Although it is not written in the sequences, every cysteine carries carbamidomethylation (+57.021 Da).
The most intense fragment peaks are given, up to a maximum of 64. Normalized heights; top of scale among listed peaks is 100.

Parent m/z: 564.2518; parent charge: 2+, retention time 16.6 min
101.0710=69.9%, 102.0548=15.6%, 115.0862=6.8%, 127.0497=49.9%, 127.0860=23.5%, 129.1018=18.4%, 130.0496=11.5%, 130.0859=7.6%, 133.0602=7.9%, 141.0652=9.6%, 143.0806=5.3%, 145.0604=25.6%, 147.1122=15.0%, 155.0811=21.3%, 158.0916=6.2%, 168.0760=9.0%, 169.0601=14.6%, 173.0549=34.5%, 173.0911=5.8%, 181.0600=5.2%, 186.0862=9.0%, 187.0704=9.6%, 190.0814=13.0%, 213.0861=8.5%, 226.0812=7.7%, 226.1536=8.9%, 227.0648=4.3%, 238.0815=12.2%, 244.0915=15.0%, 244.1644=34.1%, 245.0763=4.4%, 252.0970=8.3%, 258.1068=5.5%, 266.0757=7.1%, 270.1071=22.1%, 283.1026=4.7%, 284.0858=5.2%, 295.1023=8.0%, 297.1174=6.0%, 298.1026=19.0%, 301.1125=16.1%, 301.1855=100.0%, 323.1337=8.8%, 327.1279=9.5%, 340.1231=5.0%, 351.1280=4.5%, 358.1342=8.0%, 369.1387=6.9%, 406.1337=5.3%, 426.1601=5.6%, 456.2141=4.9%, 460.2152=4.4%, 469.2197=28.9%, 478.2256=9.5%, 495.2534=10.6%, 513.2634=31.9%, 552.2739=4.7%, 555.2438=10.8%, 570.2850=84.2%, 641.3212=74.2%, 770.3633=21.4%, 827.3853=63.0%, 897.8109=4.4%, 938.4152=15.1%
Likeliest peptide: GDQGEAGPDGPK [0.99]
Elemental formula: C45H70N14O20 | Precursor error: -0.0 ppm | Intensity explained: 78% | Bonds covered: 9 of 11 | Protein's organism: Brugia malayi | Observed mass: 1126.489 Da | Cleavage: one end was not made by the enzyme | Order taken from the database: G1-D2, P8-D9
Assigned peaks: 301.1855 [y3], 570.2850 [y6], 641.3212 [y7], 101.0710 [imm Q], 827.3853 [y9], 173.0549 [b2], 244.1644 [y2], 513.2634 [y5], 469.2197 [y10-H2O++], 145.0604 [a2], 127.0860 [int GP-CO], 270.1071 [int GPD], 770.3633 [y8], 155.0811 [int GP], 129.1018 [y1-H2O], 301.1125 [b3], 102.0548 [imm E], 938.4152 [y10-NH3], 147.1122 [y1], 244.0915 [int DQ], 169.0601 [int GE-H2O], 555.2438 [precursor-H2O++], 495.2534 [y5-H2O], 187.0704 [int GE], 327.1279 [int GPDG], 478.2256 [y10++], 186.0862 [int QG], 226.1536 [y2-H2O], 213.0861 [int PD], 358.1342 [b4], 130.0859 [y1-NH3], 158.0916 [int QG-CO], 258.1068 [int GEA], 284.0858 [b3-NH3], 340.1231 [b4-H2O], 283.1026 [b3-H2O], 552.2739 [y6-H2O]

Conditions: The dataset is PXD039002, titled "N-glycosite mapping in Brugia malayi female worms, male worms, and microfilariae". Source organism: Brugia malayi. Conditions of this sample: material: whole worms; time: adult male; treatment: PNGase F deglycosylation in 18O water; extract: total tryptic peptides (no enrichment). Proteins were cut into peptides with trypsin. Instrument: Q Exactive.